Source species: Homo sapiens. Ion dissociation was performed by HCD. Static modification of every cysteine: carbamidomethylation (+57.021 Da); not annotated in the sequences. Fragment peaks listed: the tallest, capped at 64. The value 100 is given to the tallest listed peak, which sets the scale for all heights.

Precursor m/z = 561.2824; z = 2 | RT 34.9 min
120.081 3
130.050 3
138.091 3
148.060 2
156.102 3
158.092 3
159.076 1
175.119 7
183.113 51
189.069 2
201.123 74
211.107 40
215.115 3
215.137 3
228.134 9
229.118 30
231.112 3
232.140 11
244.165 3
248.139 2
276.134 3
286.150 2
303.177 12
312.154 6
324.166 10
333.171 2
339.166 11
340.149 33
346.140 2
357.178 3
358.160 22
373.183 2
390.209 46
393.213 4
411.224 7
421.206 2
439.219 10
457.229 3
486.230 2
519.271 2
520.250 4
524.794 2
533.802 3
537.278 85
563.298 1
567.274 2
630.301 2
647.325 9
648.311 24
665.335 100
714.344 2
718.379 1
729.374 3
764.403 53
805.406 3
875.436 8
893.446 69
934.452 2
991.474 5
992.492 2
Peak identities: {"665.335": "y6", "537.278": "y5", "201.123": "a2", "893.446": "y8", "764.403": "y7", "390.209": "y4", "211.107": "b2-H2O", "340.149": "b3-H2O", "229.118": "b2", "648.311": "y6-NH3", "358.160": "b3", "303.177": "y3", "232.140": "y2", "339.166": "int EVQ-H2O", "324.166": "y6-H2O²⁺", "439.219": "b4-H2O", "647.325": "y6-H2O", "228.134": "int VQ", "875.436": "y8-H2O", "175.119": "y1", "520.250": "y5-NH3", "357.178": "int EVQ", "215.115": "y2-NH3", "158.092": "y1-NH3", "276.134": "int QF", "457.229": "b4", "120.081": "immonium F", "373.183": "y4-NH3", "519.271": "y5-H2O", "286.150": "y3-NH3", "567.274": "b5-H2O", "333.171": "y6²⁺", "248.139": "int QF-CO", "714.344": "b6-H2O", "159.076": "int SA"}
Top candidate: EVEVQFSAGR
Confidence in the match: confident, 99%
Other candidates: none
Mods: none; Formula: C48H76N14O17; Explained intensity: 85%; Bonds covered: 8 of 9; Protein match: Carnosine N-methyltransferase (CARNMT1, Q8N4J0); Location: 27-36; Organism: Homo sapiens; Stretches of unproven order: E1-V2